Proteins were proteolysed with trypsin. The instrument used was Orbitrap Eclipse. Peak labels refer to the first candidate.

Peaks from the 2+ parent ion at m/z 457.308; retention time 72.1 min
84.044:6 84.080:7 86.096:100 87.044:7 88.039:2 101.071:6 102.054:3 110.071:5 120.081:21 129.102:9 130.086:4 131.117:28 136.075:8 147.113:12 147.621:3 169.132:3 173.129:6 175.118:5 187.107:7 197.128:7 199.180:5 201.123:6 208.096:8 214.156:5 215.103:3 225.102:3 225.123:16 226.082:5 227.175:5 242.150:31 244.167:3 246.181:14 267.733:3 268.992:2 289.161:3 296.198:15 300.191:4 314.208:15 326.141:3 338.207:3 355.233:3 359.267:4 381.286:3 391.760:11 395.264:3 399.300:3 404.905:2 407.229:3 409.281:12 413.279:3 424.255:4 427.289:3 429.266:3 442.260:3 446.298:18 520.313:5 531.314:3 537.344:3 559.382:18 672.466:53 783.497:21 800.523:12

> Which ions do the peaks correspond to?
147.113 → y1+ +K
246.181 → y2+ +V
359.267 → y3+ +I
446.298 → y4+ +S
559.382 → y5+ +I
672.466 → y6+ +L
800.523 → y7+ +Q
242.150 → b2+ +LQ
355.233 → b3+ +L
129.102 → y1-H2O+
130.086 → y1-NH3+
429.266 → y4-NH3+
783.497 → y7-NH3+
391.760 → y7-H2O++
225.123 → b2-NH3+
338.207 → b3-NH3+
537.344 → b5-H2O+
214.156 → a2+
173.129 → internal-IS-CO
199.180 → internal-LI-CO
201.123 → internal-IS
227.175 → internal-LI
296.198 → internal-LIS-H2O
300.191 → internal-SIV
314.208 → internal-LIS
413.279 → internal-ISIV
427.289 → internal-LISI
84.044 → imm. Q-NH3
84.080 → imm. K-NH3
86.096 → imm. L/I
101.071 → imm. Q

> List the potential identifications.
LQLISIVK, secure